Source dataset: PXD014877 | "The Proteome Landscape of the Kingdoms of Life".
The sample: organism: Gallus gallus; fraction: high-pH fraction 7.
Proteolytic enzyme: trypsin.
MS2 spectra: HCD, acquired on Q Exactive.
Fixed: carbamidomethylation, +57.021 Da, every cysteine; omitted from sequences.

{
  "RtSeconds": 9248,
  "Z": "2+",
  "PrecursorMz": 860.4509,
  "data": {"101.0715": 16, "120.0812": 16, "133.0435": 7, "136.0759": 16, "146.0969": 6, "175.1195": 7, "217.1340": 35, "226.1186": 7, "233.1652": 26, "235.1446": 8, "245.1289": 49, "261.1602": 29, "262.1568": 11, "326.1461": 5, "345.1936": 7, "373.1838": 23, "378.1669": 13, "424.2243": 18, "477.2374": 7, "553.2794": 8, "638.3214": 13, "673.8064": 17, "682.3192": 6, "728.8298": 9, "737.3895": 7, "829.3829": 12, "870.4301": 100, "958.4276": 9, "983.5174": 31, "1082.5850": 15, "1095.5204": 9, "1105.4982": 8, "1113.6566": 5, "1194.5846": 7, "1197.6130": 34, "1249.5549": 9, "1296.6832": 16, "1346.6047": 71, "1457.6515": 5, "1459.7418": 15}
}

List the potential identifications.
FIYVDVIPEEAAPTR (prob. 99%)

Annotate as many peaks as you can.
y(8)+ (870.4301); y(11)+ (1197.6130); y(9)+ (983.5174); b(2)+ (261.1602); a(2)+ (233.1652); b(3)+ (424.2243); imm. Y (136.0759); y(12)+ (1296.6832); imm. F (120.0812); y(13)+ (1459.7418); y(10)+ (1082.5850); b(5)+ (638.3214); internal YVD (378.1669); internal YVDV (477.2374); b(6)+ (737.3895); y(1)+ (175.1195)

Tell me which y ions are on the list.
y1, y8, y9, y10, y11, y12 and y13.